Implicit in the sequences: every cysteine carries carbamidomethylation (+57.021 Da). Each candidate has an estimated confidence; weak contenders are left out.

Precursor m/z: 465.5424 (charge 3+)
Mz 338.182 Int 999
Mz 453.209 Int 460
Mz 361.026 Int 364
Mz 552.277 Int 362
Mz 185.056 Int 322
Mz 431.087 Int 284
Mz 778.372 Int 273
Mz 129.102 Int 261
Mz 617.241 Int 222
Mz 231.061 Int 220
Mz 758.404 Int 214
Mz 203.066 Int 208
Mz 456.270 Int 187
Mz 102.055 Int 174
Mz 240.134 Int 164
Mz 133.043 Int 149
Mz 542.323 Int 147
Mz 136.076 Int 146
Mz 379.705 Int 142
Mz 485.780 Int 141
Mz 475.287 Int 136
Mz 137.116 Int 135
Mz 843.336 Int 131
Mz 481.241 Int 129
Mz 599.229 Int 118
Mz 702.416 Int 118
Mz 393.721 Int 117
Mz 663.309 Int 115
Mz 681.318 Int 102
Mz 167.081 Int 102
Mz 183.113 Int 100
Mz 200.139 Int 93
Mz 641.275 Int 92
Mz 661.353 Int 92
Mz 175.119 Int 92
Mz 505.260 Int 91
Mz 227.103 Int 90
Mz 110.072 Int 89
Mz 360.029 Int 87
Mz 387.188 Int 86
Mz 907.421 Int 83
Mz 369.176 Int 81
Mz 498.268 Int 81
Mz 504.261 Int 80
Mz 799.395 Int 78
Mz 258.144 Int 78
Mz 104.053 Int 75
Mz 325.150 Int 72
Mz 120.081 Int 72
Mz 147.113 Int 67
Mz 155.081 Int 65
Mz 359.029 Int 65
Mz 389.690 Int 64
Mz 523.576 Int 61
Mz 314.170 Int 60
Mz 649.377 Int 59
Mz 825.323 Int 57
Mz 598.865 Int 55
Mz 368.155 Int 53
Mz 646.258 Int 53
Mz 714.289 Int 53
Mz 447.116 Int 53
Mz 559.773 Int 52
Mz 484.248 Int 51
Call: DDEKEPEVDYR 0.99
Modifications: none | Formula: C58H87N15O25 | Theoretical neutral mass: 1393.5998 Da | Error: +4.0 ppm | Intensity explained: 48% | Backbone bonds with an ion: 8 of 10 | Species: Homo sapiens | Measured neutral mass: 1393.605 Da
Explained peaks:
- Imm-E, 102.055
- Imm-Y, 136.076
- y1, 175.119
- a2, 203.066
- EP internal, 227.103
- b2, 231.061
- EK-18 internal, 240.134
- EK internal, 258.144
- y2, 338.182
- EKE-18 internal, 369.176
- EKE internal, 387.188
- y6^2, 389.690
- y3, 453.209
- y4, 552.277
- b5-18, 599.229
- b5, 617.241
- y5-18, 663.309
- y5, 681.318
- b6, 714.289
- y6, 778.372
- b7-18, 825.323
- b7, 843.336
- y7, 907.421

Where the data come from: Material from Homo sapiens was analysed. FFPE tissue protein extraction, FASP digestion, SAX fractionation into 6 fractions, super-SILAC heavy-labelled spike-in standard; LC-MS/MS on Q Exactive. The sample: material: prostate tissue, FFPE radical prostatectomy; extract: whole cell protein extract, FASP digest; method: super-SILAC spike-in, SAX fractionation, Q Exactive. The data were collected using HCD fragmentation.